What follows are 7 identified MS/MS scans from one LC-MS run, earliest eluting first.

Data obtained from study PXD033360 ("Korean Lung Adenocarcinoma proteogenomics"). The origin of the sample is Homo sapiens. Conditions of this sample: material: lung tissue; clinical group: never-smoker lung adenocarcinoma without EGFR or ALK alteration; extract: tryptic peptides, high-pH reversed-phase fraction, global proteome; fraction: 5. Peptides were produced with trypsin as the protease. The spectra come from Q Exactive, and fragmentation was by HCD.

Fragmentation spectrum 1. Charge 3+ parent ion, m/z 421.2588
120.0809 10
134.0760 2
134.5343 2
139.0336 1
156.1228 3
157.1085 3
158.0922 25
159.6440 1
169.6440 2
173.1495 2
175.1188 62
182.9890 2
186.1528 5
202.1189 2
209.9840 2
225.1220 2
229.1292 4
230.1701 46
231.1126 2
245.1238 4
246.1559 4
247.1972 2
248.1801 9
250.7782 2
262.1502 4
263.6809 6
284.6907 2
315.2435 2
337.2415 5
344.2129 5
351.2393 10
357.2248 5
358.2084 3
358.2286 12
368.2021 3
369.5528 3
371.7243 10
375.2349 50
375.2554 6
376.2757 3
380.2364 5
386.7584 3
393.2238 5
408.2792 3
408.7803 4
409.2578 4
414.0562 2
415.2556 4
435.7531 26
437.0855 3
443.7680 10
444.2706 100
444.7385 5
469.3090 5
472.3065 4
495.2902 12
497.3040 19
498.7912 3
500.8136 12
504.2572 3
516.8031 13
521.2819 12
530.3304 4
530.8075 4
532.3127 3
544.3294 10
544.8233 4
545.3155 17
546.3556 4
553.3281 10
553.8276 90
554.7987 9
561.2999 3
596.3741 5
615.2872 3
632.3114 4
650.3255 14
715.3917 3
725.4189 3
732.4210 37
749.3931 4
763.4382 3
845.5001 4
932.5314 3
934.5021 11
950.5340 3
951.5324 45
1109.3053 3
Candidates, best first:
1. (tmt)-NK(tmt)ADLSR (99%)
Error: -0.8 ppm; Species: Homo sapiens
Assigned peaks:
| m/z | ion |
|---|---|
| 157.1085 | y1-H2O |
| 158.0922 | y1-NH3 |
| 175.1188 | y1 |
| 230.1701 | intact tag |
| 245.1238 | y2-NH3 |
| 262.1502 | y2 |
| 344.2129 | b1 |
| 351.2393 | b2 2+ |
| 357.2248 | y3-H2O |
| 358.2084 | y3-NH3 |
| 375.2349 | y3 |
| 386.7584 | b3 2+ |
| 415.2556 | parent-H2O 3+ |
| 435.7531 | b4-NH3 2+ |
| 444.2706 | b4 2+ |
| 500.8136 | b5 2+ |
| 544.3294 | b6 2+ |
| 561.2999 | y5 |

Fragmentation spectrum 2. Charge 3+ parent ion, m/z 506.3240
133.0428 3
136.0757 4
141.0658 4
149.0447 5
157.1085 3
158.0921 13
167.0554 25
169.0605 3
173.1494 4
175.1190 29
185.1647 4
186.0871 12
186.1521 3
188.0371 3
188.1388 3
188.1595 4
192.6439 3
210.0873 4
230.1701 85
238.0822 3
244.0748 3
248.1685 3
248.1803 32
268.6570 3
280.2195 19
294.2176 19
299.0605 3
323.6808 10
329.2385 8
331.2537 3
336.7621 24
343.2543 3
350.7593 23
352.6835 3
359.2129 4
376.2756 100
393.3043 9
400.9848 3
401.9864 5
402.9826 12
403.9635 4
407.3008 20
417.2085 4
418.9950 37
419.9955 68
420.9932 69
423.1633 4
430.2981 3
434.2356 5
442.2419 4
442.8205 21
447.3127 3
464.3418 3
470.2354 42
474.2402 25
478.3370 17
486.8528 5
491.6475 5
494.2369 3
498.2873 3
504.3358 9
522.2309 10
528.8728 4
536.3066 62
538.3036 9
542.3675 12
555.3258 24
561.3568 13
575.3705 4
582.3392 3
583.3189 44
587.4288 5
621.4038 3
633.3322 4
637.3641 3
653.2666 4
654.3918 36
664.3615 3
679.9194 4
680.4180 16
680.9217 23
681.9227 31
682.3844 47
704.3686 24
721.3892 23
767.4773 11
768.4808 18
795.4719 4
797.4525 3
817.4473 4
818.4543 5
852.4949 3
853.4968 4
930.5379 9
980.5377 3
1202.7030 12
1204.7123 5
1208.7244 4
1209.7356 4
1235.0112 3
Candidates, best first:
1. (tmt)-K(tmt)LIAAQTGTR (99%)
Error: -0.1 ppm; Species: Homo sapiens
Assigned peaks:
| m/z | ion |
|---|---|
| 157.1085 | y1-H2O |
| 158.0921 | y1-NH3 |
| 175.1190 | y1 |
| 230.1701 | intact tag |
| 294.2176 | b1 2+ |
| 350.7593 | b2 2+ |
| 352.6835 | y7 2+ |
| 407.3008 | b3 2+ |
| 417.2085 | y4-NH3 |
| 434.2356 | y4 |
| 442.8205 | b4 2+ |
| 478.3370 | b5 2+ |
| 542.3675 | b6 2+ |
| 587.4288 | b1 |
| 621.4038 | b8 2+ |
| 633.3322 | y6 |
| 704.3686 | y7 |
| 817.4473 | y8 |
| 930.5379 | y9 |

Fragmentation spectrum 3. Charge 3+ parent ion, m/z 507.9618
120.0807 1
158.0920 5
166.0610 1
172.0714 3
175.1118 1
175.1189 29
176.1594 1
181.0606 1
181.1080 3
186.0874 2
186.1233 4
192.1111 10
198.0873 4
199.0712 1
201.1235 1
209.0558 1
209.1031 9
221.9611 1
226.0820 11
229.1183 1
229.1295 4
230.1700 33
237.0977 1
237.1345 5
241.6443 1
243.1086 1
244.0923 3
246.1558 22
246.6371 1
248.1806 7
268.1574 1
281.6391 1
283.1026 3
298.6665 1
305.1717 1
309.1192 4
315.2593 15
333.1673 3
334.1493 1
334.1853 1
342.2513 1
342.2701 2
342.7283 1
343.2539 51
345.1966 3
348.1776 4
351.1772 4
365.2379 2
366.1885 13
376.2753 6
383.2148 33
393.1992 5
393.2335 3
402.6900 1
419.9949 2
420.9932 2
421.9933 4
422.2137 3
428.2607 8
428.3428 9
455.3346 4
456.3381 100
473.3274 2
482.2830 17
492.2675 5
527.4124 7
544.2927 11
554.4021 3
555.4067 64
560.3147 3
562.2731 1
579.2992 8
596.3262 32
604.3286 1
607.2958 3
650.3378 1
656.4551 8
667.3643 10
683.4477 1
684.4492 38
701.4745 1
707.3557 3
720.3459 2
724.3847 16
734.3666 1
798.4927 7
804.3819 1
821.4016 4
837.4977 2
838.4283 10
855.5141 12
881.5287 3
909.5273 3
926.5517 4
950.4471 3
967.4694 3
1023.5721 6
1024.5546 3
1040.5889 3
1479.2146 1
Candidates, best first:
1. (tmt)-LLVENGANVHAR (99%)
Error: +0.6 ppm; Species: Homo sapiens
Assigned peaks:
| m/z | ion |
|---|---|
| 158.0920 | y1-NH3 |
| 172.0714 | internal-NG |
| 175.1189 | y1 |
| 181.1080 | internal-HA-CO |
| 186.0874 | internal-AN |
| 192.1111 | y3 2+ |
| 201.1235 | internal-VE-CO |
| 209.1031 | internal-HA |
| 226.0820 | internal-EN-H2O |
| 229.1183 | internal-VE |
| 229.1295 | y2-NH3 |
| 230.1700 | intact tag |
| 237.1345 | internal-VH |
| 241.6443 | y4 2+ |
| 243.1086 | internal-NGA |
| 244.0923 | internal-EN |
| 246.1558 | y2 |
| 298.6665 | y5 2+ |
| 315.2593 | a1 |
| 334.1853 | y6 2+ |
| 343.2539 | b1 |
| 351.1772 | internal-NVH |
| 366.1885 | y3-NH3 |
| 383.2148 | y3 |
| 422.2137 | internal-ANVH |
| 428.3428 | a2 |
| 456.3381 | b2 |
| 482.2830 | y4 |
| 527.4124 | a3 |
| 555.4067 | b3 |
| 579.2992 | y5-NH3 |
| 596.3262 | y5 |
| 650.3378 | y6-NH3 |
| 656.4551 | a4 |
| 667.3643 | y6 |
| 684.4492 | b4 |
| 707.3557 | y7-NH3 |
| 724.3847 | y7 |
| 798.4927 | b5 |
| 821.4016 | y8-NH3 |
| 837.4977 | b6-H2O |
| 838.4283 | y8 |
| 855.5141 | b6 |
| 909.5273 | b7-NH3 |
| 926.5517 | b7 |
| 950.4471 | y9-NH3 |
| 967.4694 | y9 |
| 1023.5721 | b8-NH3 |
| 1040.5889 | b8 |

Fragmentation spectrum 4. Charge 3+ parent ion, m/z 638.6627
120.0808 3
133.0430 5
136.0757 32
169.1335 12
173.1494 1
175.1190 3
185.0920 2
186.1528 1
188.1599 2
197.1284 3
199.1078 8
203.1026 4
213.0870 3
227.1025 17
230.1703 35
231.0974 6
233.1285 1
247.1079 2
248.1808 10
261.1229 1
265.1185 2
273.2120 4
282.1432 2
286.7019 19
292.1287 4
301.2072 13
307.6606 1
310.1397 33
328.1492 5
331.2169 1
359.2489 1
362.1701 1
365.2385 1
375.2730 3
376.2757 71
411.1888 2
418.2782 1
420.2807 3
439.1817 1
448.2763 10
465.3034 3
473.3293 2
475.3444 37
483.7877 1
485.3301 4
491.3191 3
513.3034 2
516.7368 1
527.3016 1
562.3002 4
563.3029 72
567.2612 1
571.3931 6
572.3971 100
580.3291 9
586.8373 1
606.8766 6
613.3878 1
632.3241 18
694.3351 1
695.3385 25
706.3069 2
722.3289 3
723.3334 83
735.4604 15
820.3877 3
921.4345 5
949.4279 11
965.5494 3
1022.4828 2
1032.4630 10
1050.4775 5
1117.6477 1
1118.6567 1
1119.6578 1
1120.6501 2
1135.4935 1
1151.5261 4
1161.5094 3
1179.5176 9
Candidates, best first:
1. (tmt)-AFDC(cam)PETEYPVK(tmt) (99%)
Error: +0.8 ppm; Species: Homo sapiens
Assigned peaks:
| m/z | ion |
|---|---|
| 120.0808 | immonium F |
| 133.0430 | immonium C(cam) |
| 136.0757 | immonium Y |
| 169.1335 | internal-PV-CO |
| 197.1284 | internal-PV |
| 199.1078 | internal-PE-CO |
| 203.1026 | internal-ET-CO |
| 213.0870 | internal-ET-H2O |
| 227.1025 | internal-PE |
| 230.1703 | intact tag |
| 231.0974 | internal-ET |
| 233.1285 | internal-YP-CO |
| 261.1229 | internal-YP |
| 273.2120 | a1 |
| 286.7019 | y3 2+ |
| 301.2072 | b1 |
| 310.1397 | internal-PET-H2O |
| 328.1492 | internal-PET |
| 359.2489 | y1-NH3 |
| 376.2757 | y1 |
| 420.2807 | a2 |
| 448.2763 | b2 |
| 475.3444 | y2 |
| 563.3029 | b3 |
| 572.3971 | y3 |
| 695.3385 | a4 |
| 723.3334 | b4 |
| 735.4604 | y4 |
| 820.3877 | b5 |
| 921.4345 | a6 |
| 949.4279 | b6 |
| 965.5494 | y6 |
| 1022.4828 | a7 |
| 1032.4630 | b7-H2O |
| 1050.4775 | b7 |
| 1151.5261 | a8 |
| 1161.5094 | b8-H2O |
| 1179.5176 | b8 |

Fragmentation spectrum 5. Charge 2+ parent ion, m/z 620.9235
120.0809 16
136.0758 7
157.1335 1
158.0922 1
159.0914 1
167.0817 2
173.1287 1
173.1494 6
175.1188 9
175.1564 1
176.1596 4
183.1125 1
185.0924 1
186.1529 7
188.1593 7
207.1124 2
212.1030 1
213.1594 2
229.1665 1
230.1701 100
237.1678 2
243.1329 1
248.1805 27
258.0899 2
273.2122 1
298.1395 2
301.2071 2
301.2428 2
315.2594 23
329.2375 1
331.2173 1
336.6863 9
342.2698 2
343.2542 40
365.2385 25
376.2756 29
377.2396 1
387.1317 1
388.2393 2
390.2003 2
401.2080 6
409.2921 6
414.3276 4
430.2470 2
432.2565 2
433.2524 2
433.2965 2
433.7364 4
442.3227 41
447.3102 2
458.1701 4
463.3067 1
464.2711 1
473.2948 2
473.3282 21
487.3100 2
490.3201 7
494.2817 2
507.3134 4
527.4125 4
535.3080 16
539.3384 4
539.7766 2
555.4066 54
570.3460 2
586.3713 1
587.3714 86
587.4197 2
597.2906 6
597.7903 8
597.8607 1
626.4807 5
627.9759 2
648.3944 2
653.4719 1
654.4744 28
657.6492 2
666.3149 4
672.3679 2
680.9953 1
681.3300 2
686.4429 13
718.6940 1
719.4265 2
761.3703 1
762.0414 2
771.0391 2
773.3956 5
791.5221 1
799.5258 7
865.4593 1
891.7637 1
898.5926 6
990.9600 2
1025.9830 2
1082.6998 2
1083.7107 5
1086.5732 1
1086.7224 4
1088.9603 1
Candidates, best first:
1. (tmt)-IVLVPNK(tmt) (99%)
Error: +0.3 ppm; Species: Homo sapiens
Assigned peaks:
| m/z | ion |
|---|---|
| 212.1030 | internal-PN |
| 213.1594 | internal-VL |
| 230.1701 | intact tag |
| 315.2594 | a1 |
| 343.2542 | b1 |
| 376.2756 | y1 |
| 414.3276 | a2 |
| 442.3227 | b2 |
| 473.2948 | y2-NH3 |
| 490.3201 | y2 |
| 527.4125 | a3 |
| 555.4066 | b3 |
| 570.3460 | y3-NH3 |
| 587.3714 | y3 |
| 626.4807 | a4 |
| 654.4744 | b4 |
| 686.4429 | y4 |
| 799.5258 | y5 |
| 898.5926 | y6 |

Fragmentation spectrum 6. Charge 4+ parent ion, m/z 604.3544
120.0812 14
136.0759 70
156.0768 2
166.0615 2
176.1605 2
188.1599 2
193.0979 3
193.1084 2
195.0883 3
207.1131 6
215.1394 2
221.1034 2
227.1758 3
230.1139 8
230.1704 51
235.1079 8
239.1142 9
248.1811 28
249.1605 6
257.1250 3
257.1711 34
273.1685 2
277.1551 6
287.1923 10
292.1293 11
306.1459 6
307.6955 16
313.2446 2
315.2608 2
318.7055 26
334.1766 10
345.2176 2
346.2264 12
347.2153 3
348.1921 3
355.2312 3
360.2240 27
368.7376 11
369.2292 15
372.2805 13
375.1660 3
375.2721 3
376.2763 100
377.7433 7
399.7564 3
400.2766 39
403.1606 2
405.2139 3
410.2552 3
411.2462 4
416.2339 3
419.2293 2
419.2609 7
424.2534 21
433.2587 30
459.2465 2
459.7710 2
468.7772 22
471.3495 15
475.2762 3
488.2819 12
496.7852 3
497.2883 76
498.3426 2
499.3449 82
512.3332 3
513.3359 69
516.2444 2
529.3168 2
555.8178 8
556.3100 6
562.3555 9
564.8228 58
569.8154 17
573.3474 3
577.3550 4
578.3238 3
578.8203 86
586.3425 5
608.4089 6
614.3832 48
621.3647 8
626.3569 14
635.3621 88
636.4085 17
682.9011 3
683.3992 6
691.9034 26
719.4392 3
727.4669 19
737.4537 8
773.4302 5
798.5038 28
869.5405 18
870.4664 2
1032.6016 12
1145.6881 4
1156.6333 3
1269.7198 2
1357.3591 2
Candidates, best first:
1. (tmt)-GIVHTQAGYLLYAALTHK(tmt) (99%)
Error: -0.1 ppm; Species: Homo sapiens
Assigned peaks:
| m/z | ion |
|---|---|
| 136.0759 | immonium Y |
| 207.1131 | internal-YA-CO |
| 215.1394 | internal-LT |
| 221.1034 | internal-HT-H2O |
| 227.1758 | internal-LL |
| 230.1139 | internal-TQ |
| 230.1704 | intact tag |
| 235.1079 | internal-YA |
| 239.1142 | internal-HT |
| 249.1605 | internal-YL-CO |
| 257.1250 | internal-QAG |
| 257.1711 | y2 2+ |
| 277.1551 | internal-YL |
| 287.1923 | b1 |
| 292.1293 | internal-AGY |
| 306.1459 | internal-YAA |
| 307.6955 | y3 2+ |
| 318.7055 | b4 2+ |
| 334.1766 | internal-GYL |
| 348.1921 | internal-LYA |
| 355.2312 | y4-H2O 2+ |
| 360.2240 | b5-H2O 2+ |
| 369.2292 | b5 2+ |
| 372.2805 | a2 |
| 376.2763 | y1 |
| 399.7564 | y5 2+ |
| 400.2766 | b2 |
| 405.2139 | internal-AGYL |
| 419.2293 | internal-LYAA |
| 424.2534 | b6-H2O 2+ |
| 433.2587 | b6 2+ |
| 459.7710 | b7-H2O 2+ |
| 468.7772 | b7 2+ |
| 471.3495 | a3 |
| 488.2819 | b8-H2O 2+ |
| 497.2883 | b8 2+ |
| 499.3449 | b3 |
| 513.3359 | y2 |
| 569.8154 | b9-H2O 2+ |
| 573.3474 | y8 2+ |
| 578.8203 | b9 2+ |
| 608.4089 | a4 |
| 614.3832 | y3 |
| 626.3569 | b10-H2O 2+ |
| 635.3621 | b10 2+ |
| 636.4085 | b4 |
| 682.9011 | b11-H2O 2+ |
| 691.9034 | b11 2+ |
| 719.4392 | b5-H2O |
| 727.4669 | y4 |
| 737.4537 | b5 |
| 773.4302 | b12 2+ |
| 798.5038 | y5 |
| 869.5405 | y6 |
| 1032.6016 | y7 |
| 1145.6881 | y8 |
| 1156.6333 | b9 |
| 1269.7198 | b10 |

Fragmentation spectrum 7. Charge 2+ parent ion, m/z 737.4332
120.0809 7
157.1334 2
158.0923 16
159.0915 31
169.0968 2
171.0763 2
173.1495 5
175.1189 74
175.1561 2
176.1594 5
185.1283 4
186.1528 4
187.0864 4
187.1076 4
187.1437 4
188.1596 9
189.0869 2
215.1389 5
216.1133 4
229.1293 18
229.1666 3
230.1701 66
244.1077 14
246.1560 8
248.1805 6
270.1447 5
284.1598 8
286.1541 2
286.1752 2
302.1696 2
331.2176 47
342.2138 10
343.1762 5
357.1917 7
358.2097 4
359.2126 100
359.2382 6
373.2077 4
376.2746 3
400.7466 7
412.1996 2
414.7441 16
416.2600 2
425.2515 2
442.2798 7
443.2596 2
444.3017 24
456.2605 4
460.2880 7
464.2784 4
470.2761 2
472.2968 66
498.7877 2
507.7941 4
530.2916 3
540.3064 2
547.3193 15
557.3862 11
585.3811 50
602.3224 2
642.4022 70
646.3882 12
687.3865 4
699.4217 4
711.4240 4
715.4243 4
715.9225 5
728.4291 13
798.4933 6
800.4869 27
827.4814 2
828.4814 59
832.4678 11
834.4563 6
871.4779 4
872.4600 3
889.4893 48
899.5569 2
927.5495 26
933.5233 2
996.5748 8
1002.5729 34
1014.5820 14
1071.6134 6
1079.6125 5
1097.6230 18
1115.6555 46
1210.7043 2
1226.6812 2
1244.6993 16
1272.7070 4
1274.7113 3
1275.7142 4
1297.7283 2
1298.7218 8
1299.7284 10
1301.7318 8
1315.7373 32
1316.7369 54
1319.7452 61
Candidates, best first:
1. (tmt)-ELLGWVSTLAR (99%)
Error: -2.4 ppm; Species: Homo sapiens
Assigned peaks:
| m/z | ion |
|---|---|
| 157.1334 | internal-LA-CO |
| 158.0923 | y1-NH3 |
| 159.0915 | immonium W |
| 169.0968 | internal-VS-H2O |
| 171.0763 | internal-ST-H2O |
| 175.1189 | y1 |
| 185.1283 | internal-LA |
| 187.1076 | internal-VS |
| 187.1437 | internal-TL-CO |
| 189.0869 | internal-ST |
| 215.1389 | internal-TL |
| 216.1133 | internal-GW-CO |
| 229.1293 | y2-NH3 |
| 230.1701 | intact tag |
| 244.1077 | internal-GW |
| 246.1560 | y2 |
| 284.1598 | internal-STL-H2O |
| 286.1541 | internal-WV |
| 286.1752 | internal-TLA |
| 302.1696 | internal-STL |
| 331.2176 | a1 |
| 342.2138 | y3-NH3 |
| 343.1762 | internal-GWV |
| 357.1917 | internal-LGW |
| 359.2126 | b1 |
| 359.2382 | y3 |
| 373.2077 | internal-STLA |
| 442.2798 | y4-H2O |
| 443.2596 | y4-NH3 |
| 444.3017 | a2 |
| 456.2605 | internal-LGWV |
| 460.2880 | y4 |
| 470.2761 | internal-LLGW |
| 472.2968 | b2 |
| 530.2916 | y5-NH3 |
| 547.3193 | y5 |
| 557.3862 | a3 |
| 585.3811 | b3 |
| 642.4022 | b4 |
| 646.3882 | y6 |
| 728.4291 | parent-H2O 2+ |
| 800.4869 | a5 |
| 828.4814 | b5 |
| 832.4678 | y7 |
| 871.4779 | y8-H2O |
| 872.4600 | y8-NH3 |
| 889.4893 | y8 |
| 899.5569 | a6 |
| 927.5495 | b6 |
| 996.5748 | b7-H2O |
| 1002.5729 | y9 |
| 1014.5820 | b7 |
| 1097.6230 | b8-H2O |
| 1115.6555 | y10 |
| 1210.7043 | b9-H2O |